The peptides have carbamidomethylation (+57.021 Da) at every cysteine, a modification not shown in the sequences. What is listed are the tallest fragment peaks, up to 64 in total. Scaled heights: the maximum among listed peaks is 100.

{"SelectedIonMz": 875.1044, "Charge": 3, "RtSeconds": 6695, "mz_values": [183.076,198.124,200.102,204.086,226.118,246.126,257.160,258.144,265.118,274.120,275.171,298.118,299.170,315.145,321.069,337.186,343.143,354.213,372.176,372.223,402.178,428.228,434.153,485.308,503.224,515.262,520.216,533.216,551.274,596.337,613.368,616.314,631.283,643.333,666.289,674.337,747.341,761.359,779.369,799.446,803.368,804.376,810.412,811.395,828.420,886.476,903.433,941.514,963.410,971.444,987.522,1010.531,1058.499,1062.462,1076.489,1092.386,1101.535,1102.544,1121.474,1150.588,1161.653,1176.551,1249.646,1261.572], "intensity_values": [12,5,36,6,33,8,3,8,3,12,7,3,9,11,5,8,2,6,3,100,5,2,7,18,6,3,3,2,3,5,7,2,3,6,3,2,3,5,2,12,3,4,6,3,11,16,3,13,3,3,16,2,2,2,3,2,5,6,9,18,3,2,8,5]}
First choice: AQVGTNKELCCLVYTSWQIPQK (confident, 99%)
Formula: C115H183N31O35S2 | Calculated monoisotopic mass: 2622.2934 Da | Mass error: -0.8 ppm | Bonds covered: 15 of 21 | From protein: C-C motif chemokine 18 (CCL18, P55774) | Species: Homo sapiens | Measured neutral mass: 2622.291 Da | Peptide ends: one end was not made by the enzyme
Labelled peaks: {"372.223": "y3", "200.102": "b2", "226.118": "PQ internal", "485.308": "y4", "1150.588": "y9", "987.522": "y8", "886.476": "y7", "941.514": "b9", "183.076": "b2-NH3", "274.120": "LC internal", "799.446": "y6", "828.420": "b8", "315.145": "WQ internal", "299.170": "b3", "258.144": "y2-NH3", "246.126": "LC-CO internal", "1249.646": "y10", "275.171": "y2", "613.368": "y5", "434.153": "LCC internal", "503.224": "TSWQ internal", "810.412": "b8-H2O", "1102.544": "b10 iso1", "354.213": "y3-H2O", "321.069": "CC internal", "596.337": "y5-NH3", "402.178": "SWQ internal", "1261.572": "b11", "198.124": "PQ-CO internal", "1101.535": "b10", "631.283": "b11++", "515.262": "SWQI internal", "551.274": "b10++", "257.160": "y2-H2O", "265.118": "YT internal", "811.395": "b8-NH3", "533.216": "CCLV internal", "428.228": "WQI internal"}

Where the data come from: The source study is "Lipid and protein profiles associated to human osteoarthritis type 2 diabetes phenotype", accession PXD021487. Source species: Homo sapiens. Cartilage proteins digested with trypsin; peptides trapped and separated on a PepMap C18 nano column (180 min acetonitrile gradient), Q Exactive positive mode DDA top-10; label-free quantification in Proteome Discoverer 2.2. Sample details: material: cartilage tissue; clinical group: osteoarthritis; extract: tryptic peptide digest. Protein digestion was performed with trypsin. The measurements used Q Exactive as the mass spectrometer and HCD for fragmentation.